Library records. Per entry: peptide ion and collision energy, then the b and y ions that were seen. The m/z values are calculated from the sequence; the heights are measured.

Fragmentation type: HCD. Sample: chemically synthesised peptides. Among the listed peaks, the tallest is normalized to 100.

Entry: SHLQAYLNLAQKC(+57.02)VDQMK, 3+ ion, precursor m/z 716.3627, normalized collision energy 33
136.075	19	imm(Y)
147.113	27	y1
225.098	100	b2
278.153	10	y2
338.182	39	b3
406.212	10	y3
407.216	7	b7^2+
464.238	2	b8^2+
466.241	11	b4
520.780	2	b9^2+
521.239	11	y4
537.278	19	b5
554.268	6	y9^2+
610.810	3	y10^2+
620.307	6	y5
667.831	6	y11^2+
700.341	23	b6
724.373	9	y12^2+
780.338	23	y6
805.905	7	y13^2+
813.425	12	b7
841.424	10	y14^2+
905.453	13	y15^2+
908.433	22	y7
927.468	28	b8
961.995	12	y16^2+
1036.491	15	y8
1040.552	7	b9
1107.529	21	y9
1111.589	3	b10
1220.613	10	y10
1334.656	9	y11

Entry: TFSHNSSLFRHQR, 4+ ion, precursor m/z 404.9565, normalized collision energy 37
175.119	34	y1
249.123	1	b2
298.672	1	y4^2+
303.178	12	y2
372.207	10	y5^2+
427.890	22	y10^3+
428.749	9	y6^2+
440.236	24	y3
456.901	5	y11^3+
472.265	12	y7^2+
515.781	38	y8^2+
572.802	100	y9^2+
641.332	14	y10^2+
684.848	10	y11^2+

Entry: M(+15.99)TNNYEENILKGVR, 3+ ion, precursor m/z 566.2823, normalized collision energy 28
175.119	13	y1
230.156	4	y4^2+
249.090	35	b2
274.187	3	y2
286.698	9	y5^2+
331.209	37	y3
343.240	5	y6^2+
363.133	4	b3
400.261	19	y7^2+
459.304	28	y4
464.782	37	y8^2+
477.176	6	b4
529.304	62	y9^2+
572.388	41	y5
610.835	71	y10^2+
640.240	6	b5
667.857	59	y11^2+
685.472	6	y6
724.878	100	y12^2+
769.282	3	b6
775.402	35	y13^2+
799.515	8	y7
898.325	3	b7
928.557	9	y8
1012.368	4	b8
1057.600	9	y9
1220.663	3	y10

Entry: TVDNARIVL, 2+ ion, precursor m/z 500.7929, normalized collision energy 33
132.102	4	y1
201.123	15	b2
231.170	2	y2
316.150	2	b3
329.169	3	b6^2+
500.355	4	y4
571.393	5	y5
657.331	8	b6
685.436	20	y6
770.416	8	b7
800.462	100	y7
869.484	3	b8
899.531	4	y8

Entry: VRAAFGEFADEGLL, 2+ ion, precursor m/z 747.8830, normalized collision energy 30
132.102	15	y1
245.186	22	y2
302.207	5	y3
327.214	3	b3
366.195	3	b7^2+
398.251	9	b4
431.250	2	y4
439.730	10	b8^2+
475.248	6	b9^2+
532.762	20	b10^2+
545.319	12	b5
597.283	7	b11^2+
602.341	3	b6
625.794	12	b12^2+
731.383	38	b7
878.452	25	b8
949.489	34	b9
1064.516	34	b10
1193.559	21	b11
1250.580	100	b12
1363.664	9	b13

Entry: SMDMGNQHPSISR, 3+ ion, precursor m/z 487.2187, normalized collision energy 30
175.119	11	y1
219.080	28	b2
262.151	6	y2
280.164	4	y5^2+
334.107	18	b3
348.693	6	y6^2+
375.235	3	y3
412.722	1	y7^2+
462.267	5	y4
469.744	7	y8^2+
498.254	36	y9^2+
559.320	100	y5
563.775	38	y10^2+
599.753	5	b11^2+
621.288	77	y11^2+
686.808	6	y12^2+
696.379	28	y6
824.437	6	y7
938.480	2	y8
995.502	8	y9

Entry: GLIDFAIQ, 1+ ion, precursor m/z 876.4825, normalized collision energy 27
147.076	11	y1
171.113	4	b2
260.160	17	y2
284.197	6	b3
331.198	4	y3
399.224	18	b4
478.266	7	y4
546.292	16	b5
593.293	2	y5
617.329	100	b6
706.377	2	y6
730.413	29	b7

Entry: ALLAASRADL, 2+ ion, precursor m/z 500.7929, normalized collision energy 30
132.102	5	y1
185.128	68	b2
247.129	2	y2
298.213	25	b3
369.250	5	b4
408.732	8	y8^2+
474.267	4	y4
561.299	21	y5
632.336	68	y6
683.420	2	b7
703.373	100	y7
754.457	2	b8
816.457	65	y8
869.484	4	b9

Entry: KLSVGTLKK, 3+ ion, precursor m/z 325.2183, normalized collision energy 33
147.113	62	y1
194.650	8	y3^2+
242.186	85	b2
245.173	8	y4^2+
273.684	4	y5^2+
275.208	100	y2
323.218	4	y6^2+
329.218	35	b3
388.292	42	y3
428.287	8	b4
485.308	8	b5
489.340	19	y4
546.361	77	y5
586.356	4	b6
645.429	19	y6
732.461	35	y7

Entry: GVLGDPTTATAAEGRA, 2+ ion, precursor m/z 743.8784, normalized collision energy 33
157.097	12	b2
270.181	9	b3
327.203	4	b4
442.230	3	b5
503.257	8	y5
523.267	22	y11^2+
574.294	13	y6
665.833	2	y14^2+
675.342	25	y7
741.378	2	b8
746.379	21	y8
847.427	19	y9
948.474	14	y10
1045.527	100	y11
1160.554	9	y12
1217.576	24	y13
1330.660	4	y14

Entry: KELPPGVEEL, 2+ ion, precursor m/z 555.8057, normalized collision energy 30
132.102	38	y1
258.145	8	b2
261.145	9	y2
361.216	3	b7^2+
371.229	64	b3
390.187	6	y3
425.737	5	b8^2+
468.282	10	b4
490.258	12	b9^2+
565.334	4	b5
622.356	25	b6
643.330	21	y6
721.424	54	b7
740.383	100	y7
850.467	56	b8
979.509	37	b9

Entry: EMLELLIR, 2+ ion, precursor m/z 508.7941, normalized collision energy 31
175.119	27	y1
261.090	20	b2
288.203	28	y2
374.174	4	b3
378.753	3	y6^2+
401.287	51	y3
503.217	1	b4
514.371	95	y4
643.414	100	y5
756.498	88	y6
887.538	4	y7

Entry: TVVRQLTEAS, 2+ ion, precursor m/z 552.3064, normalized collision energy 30
106.050	24	y1
177.087	40	y2
201.123	43	b2
300.192	13	b3
306.130	5	y3
399.745	8	b7^2+
456.293	5	b4
464.267	17	b8^2+
499.785	6	b9^2+
584.352	9	b5
697.436	40	b6
798.483	51	b7
804.421	8	y7
903.489	43	y8
927.526	100	b8
998.563	14	b9